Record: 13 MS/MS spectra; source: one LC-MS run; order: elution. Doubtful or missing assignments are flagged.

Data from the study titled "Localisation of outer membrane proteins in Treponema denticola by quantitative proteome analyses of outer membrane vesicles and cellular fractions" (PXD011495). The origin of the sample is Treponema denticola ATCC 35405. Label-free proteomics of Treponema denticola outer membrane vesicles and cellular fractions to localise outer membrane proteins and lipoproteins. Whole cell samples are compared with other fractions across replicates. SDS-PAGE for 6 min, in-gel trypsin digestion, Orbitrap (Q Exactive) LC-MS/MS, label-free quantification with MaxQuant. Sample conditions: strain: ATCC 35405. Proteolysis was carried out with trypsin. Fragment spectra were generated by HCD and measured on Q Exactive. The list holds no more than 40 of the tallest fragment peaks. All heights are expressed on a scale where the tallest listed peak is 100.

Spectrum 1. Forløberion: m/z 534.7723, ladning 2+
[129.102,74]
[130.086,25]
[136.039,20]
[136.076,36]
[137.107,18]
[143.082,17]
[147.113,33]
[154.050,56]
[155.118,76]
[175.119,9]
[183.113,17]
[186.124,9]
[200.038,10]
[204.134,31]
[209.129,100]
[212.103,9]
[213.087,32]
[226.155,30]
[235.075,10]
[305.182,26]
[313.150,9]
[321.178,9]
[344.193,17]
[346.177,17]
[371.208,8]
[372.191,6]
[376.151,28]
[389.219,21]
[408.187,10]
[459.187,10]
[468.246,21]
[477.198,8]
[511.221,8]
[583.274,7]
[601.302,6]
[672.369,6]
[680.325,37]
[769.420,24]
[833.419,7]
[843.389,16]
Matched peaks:
209.13 → b2-NH3
129.10 → y1-H2O
680.33 → y6
136.08 → Imm-Y
147.11 → y1
213.09 → internal PD
204.13 → y2
226.16 → b2
376.15 → internal YPD
305.18 → y3
130.09 → y1-NH3
468.25 → y4
389.22 → b3
843.39 → y7
186.12 → y2-H2O
477.20 → internal PDYT
371.21 → b3-H2O
583.27 → y5
601.30 → b5
372.19 → b3-NH3
Hits:
- [+26.0157]-AKYPDYTGK [0.85]
Modifications: an acetaldehyde adduct on the N-terminus | Precursor mass error: +1.2 ppm | Source protein: Lipoprotein (TDE_0186, Q73RA5)

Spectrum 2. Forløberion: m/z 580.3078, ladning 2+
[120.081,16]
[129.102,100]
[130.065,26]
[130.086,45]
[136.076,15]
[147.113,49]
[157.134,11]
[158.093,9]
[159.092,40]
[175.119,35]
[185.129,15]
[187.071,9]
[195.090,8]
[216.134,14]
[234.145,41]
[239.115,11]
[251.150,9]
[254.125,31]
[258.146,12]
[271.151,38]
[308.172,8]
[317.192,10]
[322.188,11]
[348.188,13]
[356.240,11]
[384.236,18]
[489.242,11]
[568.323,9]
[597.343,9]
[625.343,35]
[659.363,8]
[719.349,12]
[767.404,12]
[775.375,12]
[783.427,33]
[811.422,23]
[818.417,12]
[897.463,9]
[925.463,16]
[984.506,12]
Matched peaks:
129.10 → y1-H2O
147.11 → y1
130.09 → y1-NH3
234.15 → y2
159.09 → Imm-W
271.15 → b2
625.34 → b6
783.43 → a7
254.13 → b2-NH3
811.42 → b7
384.24 → b3
925.46 → b8
216.13 → y2-H2O
348.19 → y3
775.38 → y7
356.24 → a3
568.32 → b5
597.34 → a6
Hits:
- NRIPSGWNSK at M+1 [0.99]
Modifications: none | Source protein: (R)-hydroxyglutaryl-CoA dehydratase activator (hgdC, Q73QQ6)

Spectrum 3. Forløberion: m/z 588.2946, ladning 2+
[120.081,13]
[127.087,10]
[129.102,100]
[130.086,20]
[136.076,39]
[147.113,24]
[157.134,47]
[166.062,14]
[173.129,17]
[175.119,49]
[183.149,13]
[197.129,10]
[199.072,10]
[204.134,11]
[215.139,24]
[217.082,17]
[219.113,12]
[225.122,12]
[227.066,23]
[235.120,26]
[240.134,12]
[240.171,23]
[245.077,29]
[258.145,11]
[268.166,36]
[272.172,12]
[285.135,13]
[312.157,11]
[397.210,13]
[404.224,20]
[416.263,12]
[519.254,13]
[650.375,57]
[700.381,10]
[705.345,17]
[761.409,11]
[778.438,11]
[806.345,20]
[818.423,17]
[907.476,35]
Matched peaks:
129.10 → y1-H2O
245.08 → b2
147.11 → y1
227.07 → b2-H2O
130.09 → y1-NH3
818.42 → y7
705.35 → y6
217.08 → a2
204.13 → y2
Hits:
- [+42.0106]-DSLIEDEKGK [0.65]

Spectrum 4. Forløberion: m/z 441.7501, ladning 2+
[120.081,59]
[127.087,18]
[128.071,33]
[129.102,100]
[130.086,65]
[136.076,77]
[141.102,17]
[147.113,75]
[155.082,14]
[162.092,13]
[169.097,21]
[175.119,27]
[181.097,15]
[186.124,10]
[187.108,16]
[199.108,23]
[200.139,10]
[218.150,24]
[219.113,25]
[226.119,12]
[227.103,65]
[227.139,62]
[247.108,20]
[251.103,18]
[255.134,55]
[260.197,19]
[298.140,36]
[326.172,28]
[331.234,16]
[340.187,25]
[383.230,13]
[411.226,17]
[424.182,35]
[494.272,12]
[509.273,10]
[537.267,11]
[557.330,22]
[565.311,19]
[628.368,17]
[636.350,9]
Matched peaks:
129.10 → y1-H2O
147.11 → y1
130.09 → y1-NH3
227.14 → a2
255.13 → b2
298.14 → internal EAP
326.17 → b3
340.19 → internal PEI
218.15 → y2
557.33 → y5
411.23 → internal APEI
628.37 → y6
331.23 → y3
200.14 → y2-H2O
Hits:
- [+26.0157]-VEAPEIAK [0.85]
Modifications: an acetaldehyde adduct on the N-terminus | Precursor mass error: -0.2 ppm | Source protein: Oxidoreductase, NAD-binding (TDE_0408, Q73QN5)

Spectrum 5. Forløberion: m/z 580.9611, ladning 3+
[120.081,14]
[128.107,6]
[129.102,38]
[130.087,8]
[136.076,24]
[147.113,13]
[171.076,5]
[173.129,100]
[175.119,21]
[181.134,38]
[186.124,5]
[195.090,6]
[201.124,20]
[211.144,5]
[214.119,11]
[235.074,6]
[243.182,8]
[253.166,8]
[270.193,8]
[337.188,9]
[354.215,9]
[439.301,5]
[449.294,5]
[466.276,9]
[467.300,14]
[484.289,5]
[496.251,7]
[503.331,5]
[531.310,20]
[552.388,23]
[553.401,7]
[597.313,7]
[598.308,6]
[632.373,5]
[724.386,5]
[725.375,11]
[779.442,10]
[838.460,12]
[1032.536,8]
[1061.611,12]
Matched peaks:
173.13 → a2
175.12 → y1
201.12 → b2
531.31 → y9^2
120.08 → Imm-F
1061.61 → y9
779.44 → y6
503.33 → y4
632.37 → y5
Hits:
- SLSM[+15.9949]EDPGKFESLKR at M+1 [0.90]
Modifications: oxidation on M4 | Source protein: VWFA domain-containing protein (TDE_0841, Q73PF8)

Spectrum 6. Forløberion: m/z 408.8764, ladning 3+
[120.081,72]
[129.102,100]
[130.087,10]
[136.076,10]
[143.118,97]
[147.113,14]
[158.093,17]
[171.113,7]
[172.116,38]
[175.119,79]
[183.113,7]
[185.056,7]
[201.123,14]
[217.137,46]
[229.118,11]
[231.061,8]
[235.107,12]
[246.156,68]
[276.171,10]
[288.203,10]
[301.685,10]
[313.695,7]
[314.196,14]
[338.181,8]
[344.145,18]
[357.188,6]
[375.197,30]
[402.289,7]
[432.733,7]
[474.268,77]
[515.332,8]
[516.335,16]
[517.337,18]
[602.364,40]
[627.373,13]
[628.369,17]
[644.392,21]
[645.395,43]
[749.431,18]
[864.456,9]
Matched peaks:
175.12 → y1
474.27 → y4
120.08 → Imm-F
246.16 → y2
217.14 → a2
602.36 → y5
375.20 → y3
749.43 → y6
344.15 → internal LDD
158.09 → y1-NH3
201.12 → internal LD-CO
229.12 → internal LD
301.69 → y5^2
276.17 → internal FK
864.46 → y7
231.06 → internal DD
432.73 → y7^2
357.19 → y3-H2O
Hits:
- MLDDFKVEAR at M+1 [0.99]
Modifications: none | Source protein: Elongation factor G 1 (fusA1, Q73R08)

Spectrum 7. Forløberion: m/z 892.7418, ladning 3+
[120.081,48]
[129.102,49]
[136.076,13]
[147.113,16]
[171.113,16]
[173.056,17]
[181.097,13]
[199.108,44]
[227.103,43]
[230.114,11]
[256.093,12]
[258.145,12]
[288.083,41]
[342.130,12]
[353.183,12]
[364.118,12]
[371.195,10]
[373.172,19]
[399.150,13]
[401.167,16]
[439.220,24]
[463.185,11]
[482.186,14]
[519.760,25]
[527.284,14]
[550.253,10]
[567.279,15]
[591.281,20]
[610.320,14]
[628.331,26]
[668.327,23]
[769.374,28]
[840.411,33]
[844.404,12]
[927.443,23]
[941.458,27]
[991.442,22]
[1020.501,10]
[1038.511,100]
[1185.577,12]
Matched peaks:
1038.51 → y9
129.10 → y1-H2O
120.08 → Imm-F
199.11 → internal PT
227.10 → internal PE
288.08 → b3
840.41 → y7
769.37 → y6
941.46 → y8
628.33 → b6
519.76 → y9^2
439.22 → y3
668.33 → y5
927.44 → b9-CH4SO
991.44 → b9
373.17 → a4
173.06 → b2
401.17 → b4
147.11 → y1
171.11 → internal PT-CO
567.28 → y4
610.32 → b6-H2O
399.15 → internal PEDG
181.10 → internal PT-H2O
136.08 → Imm-Y
1185.58 → y10
844.40 → b8
258.15 → y2-H2O
342.13 → internal PED
364.12 → internal SEM[+15.9949]
230.11 → internal TQ
463.19 → internal VSEM[+15.9949]
550.25 → y4-NH3
1020.50 → y9-H2O
371.20 → internal PTAT
Hits:
- GDDIKVSEM[+15.9949]PEDGTFPTATTQYEK at M+1 [0.99]
Modifications: oxidation on M9 | Source protein: Pyruvate ferredoxin/flavodoxin oxidoreductase family protein (TDE_0665, Q73PY0)

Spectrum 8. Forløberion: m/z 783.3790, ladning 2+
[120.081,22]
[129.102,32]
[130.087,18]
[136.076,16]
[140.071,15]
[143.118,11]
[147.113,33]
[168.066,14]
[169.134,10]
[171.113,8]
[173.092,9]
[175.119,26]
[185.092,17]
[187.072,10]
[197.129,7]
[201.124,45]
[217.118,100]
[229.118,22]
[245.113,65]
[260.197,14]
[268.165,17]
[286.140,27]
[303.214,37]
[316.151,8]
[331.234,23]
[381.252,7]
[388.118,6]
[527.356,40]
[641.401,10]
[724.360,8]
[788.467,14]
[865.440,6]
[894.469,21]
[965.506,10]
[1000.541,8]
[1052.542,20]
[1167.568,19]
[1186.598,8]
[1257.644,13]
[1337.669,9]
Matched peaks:
217.12 → a2
245.11 → b2
527.36 → y5
147.11 → y1
129.10 → y1-H2O
331.23 → y3
120.08 → Imm-F
130.09 → y1-NH3
268.17 → internal PVA
260.20 → y2
788.47 → y7
1257.64 → y12-CH4SO
143.12 → internal VA-CO
187.07 → internal GE
169.13 → internal PV-CO
641.40 → y6
316.15 → b3
171.11 → internal VA
1000.54 → y9-CH4SO
381.25 → internal PVAI
197.13 → internal PV
Hits:
- TE[+14.0157]AGEEM[+15.9949]FNPVAIK [0.90]
Modifications: methylation on E2 and oxidation on M7 | Precursor mass error: -0.6 ppm | Source protein: Lipoprotein, putative (TDE_1072, Q73NT0)

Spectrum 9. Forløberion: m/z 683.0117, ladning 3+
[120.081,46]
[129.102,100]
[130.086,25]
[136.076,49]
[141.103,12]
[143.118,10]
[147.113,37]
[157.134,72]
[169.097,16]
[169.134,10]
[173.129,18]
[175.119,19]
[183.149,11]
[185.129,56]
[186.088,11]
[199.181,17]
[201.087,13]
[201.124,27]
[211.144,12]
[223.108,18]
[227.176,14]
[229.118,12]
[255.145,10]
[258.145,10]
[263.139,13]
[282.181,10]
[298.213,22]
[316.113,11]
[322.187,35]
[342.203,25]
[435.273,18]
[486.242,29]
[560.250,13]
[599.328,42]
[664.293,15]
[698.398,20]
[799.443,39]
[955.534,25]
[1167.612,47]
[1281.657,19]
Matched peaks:
129.10 → y1-H2O
157.13 → a2
185.13 → b2
120.08 → Imm-F
147.11 → y1
322.19 → b3
130.09 → y1-NH3
435.27 → b4
258.15 → y2-NH3
Hits:
- ALHIINNGSISGNM[+15.9949]FDAQK at M+1 [0.55]

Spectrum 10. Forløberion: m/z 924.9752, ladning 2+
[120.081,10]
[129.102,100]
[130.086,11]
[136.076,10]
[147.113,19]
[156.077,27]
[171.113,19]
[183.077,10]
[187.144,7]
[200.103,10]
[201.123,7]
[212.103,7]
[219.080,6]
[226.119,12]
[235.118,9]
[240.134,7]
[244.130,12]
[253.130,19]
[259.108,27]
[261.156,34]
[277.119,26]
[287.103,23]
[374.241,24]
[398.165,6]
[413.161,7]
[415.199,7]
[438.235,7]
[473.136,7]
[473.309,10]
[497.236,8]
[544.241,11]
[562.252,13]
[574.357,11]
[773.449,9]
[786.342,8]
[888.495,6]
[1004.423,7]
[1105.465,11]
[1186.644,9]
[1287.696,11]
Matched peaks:
129.10 → y1-H2O
261.16 → y2
277.12 → a2
374.24 → y3
287.10 → b2-H2O
171.11 → internal GL
147.11 → y1
562.25 → b4
244.13 → y2-NH3
574.36 → y5
544.24 → b4-H2O
130.09 → y1-NH3
1287.70 → y12
200.10 → internal AQ
120.08 → Imm-F
473.31 → y4
773.45 → y7
1186.64 → y11
415.20 → b3-H2O
201.12 → internal TV
Hits:
- [+42.0106]-DFKETGLQDAQTVLNK [0.85]
Modifications: acetylation on the N-terminus | Precursor mass error: +5.0 ppm | Source protein: Peptidyl-prolyl cis-trans isomerase (TDE_2287, Q73KD1)

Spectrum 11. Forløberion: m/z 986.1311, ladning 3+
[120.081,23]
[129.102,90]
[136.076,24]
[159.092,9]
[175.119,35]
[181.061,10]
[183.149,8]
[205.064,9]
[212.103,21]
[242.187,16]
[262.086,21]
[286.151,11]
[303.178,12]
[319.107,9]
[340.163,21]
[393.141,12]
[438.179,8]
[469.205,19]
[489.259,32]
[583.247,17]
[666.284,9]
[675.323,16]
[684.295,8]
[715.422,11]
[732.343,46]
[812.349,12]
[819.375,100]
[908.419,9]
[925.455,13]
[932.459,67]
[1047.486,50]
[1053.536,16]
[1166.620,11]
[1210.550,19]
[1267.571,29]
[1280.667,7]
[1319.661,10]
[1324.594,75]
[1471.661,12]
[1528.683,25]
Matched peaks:
819.38 → y7
1324.59 → y12
932.46 → y8
1047.49 → y9
732.34 → y6
175.12 → y1
489.26 → y3
1267.57 → y11
1528.68 → y14
136.08 → Imm-Y
120.08 → Imm-F
262.09 → internal NM[+15.9949]
340.16 → internal PNQ
212.10 → internal PN
1210.55 → y10
469.21 → internal PNQE
583.25 → internal PNQEN
242.19 → b2
1053.54 → b9
675.32 → y5
303.18 → y2
1471.66 → y13
393.14 → internal GGYD
1166.62 → b10
286.15 → y2-NH3
319.11 → internal NM[+15.9949]G
205.06 → internal M[+15.9949]G
159.09 → Imm-W
684.30 → internal PNQENT
1280.67 → b11
Hits:
- KLPNQENTQLNM[+15.9949]GFGGYDISGGEWQR at M+1 [0.99]
Modifications: oxidation on M12 | Source protein: ABC transporter, ATP-binding protein (TDE_0184, Q73RA7)

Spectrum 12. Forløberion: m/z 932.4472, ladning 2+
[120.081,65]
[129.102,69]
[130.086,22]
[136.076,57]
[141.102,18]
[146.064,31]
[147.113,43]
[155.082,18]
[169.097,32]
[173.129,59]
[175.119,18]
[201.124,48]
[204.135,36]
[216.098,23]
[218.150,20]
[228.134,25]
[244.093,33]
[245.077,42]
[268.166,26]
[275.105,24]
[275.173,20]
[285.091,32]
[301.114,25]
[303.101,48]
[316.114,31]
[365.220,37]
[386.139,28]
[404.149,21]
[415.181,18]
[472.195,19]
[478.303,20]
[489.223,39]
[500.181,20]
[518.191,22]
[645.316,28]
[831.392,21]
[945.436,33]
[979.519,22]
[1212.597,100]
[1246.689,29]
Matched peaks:
1212.60 → y11
120.08 → Imm-F
173.13 → a2
201.12 → b2
489.22 → y4
945.44 → y8
645.32 → y6
268.17 → internal PAV
831.39 → y7
472.20 → y4-NH3
415.18 → y3-NH3
175.12 → y1
Hits:
- SLMNGFPAVNWGVGPC[+57.0215]R at M+2 [0.60]
- SLMN[+0.9840]GFPAVNWGVGPC[+57.0215]R at M+1 [0.25]
Source protein: Glutamate mutase epsilon subunit (glmE, Q73KI2)

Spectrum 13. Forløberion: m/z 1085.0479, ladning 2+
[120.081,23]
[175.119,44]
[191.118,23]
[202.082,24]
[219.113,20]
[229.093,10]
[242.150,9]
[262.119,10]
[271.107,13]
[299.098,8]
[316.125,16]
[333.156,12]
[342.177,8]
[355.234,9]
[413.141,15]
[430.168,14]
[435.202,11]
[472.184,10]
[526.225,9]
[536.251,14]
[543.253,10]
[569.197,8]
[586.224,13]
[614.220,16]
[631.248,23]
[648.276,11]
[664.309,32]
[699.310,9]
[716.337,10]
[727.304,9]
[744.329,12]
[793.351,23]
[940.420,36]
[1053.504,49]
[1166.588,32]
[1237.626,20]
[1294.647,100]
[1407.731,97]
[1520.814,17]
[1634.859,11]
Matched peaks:
1294.65 → y11
1407.73 → y12
1053.50 → y8
175.12 → y1
940.42 → y7
1166.59 → y9
664.31 → y5
202.08 → internal NS
631.25 → b6-NH3
191.12 → a2
120.08 → Imm-F
793.35 → y6
219.11 → b2
1237.63 → y10
1520.81 → y13
316.13 → b3-NH3
536.25 → y4
430.17 → internal NSNN
333.16 → b3
744.33 → b7-NH3
648.28 → b6
435.20 → y3
1634.86 → y14
229.09 → internal NN
262.12 → internal FN
355.23 → internal ILGA
242.15 → internal LGA
342.18 → internal NNI
Hits:
- AFNSNNILGAILFEQTMER at M+1 [0.99]
Modifications: none | Source protein: Fructose-bisphosphate aldolase class 1 (fda, Q73QV3)